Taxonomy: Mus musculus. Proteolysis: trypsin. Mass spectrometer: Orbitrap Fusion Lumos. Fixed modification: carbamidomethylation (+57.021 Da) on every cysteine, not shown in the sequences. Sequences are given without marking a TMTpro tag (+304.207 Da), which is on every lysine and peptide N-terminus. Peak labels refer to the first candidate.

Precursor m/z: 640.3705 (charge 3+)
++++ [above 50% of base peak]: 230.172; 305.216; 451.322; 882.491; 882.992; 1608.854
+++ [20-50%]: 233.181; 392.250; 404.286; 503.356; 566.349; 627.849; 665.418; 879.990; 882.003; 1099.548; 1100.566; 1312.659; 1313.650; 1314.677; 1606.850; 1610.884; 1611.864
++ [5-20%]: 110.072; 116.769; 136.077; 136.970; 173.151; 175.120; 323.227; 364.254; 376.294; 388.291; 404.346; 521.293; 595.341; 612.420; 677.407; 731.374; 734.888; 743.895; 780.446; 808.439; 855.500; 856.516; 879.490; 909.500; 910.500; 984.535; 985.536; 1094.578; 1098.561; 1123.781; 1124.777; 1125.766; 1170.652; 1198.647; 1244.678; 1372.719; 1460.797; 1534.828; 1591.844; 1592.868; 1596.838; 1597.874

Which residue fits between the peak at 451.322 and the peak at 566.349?
A gap of 115.027 fits aspartate (D), residue mass 115.027.

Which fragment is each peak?
  305.22 intact tag
  364.25 a(1)
  392.25 b(1)
  451.32 y(1)
  521.29 b(2)
  566.35 y(2)
  627.85 b(6)^2
  665.42 y(3)
  734.89 b(8)^2
  780.45 y(4)
  909.50 y(5)

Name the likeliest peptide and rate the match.
1) SEGKEDVDK	very strong

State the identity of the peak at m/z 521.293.
m/z 521.293 is identified as b(2), representing the first 2 residues (SE), charge 1+.

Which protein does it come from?
Heat shock 70 kDa protein 4L (Hspa4l, P48722), residues 519 to 527.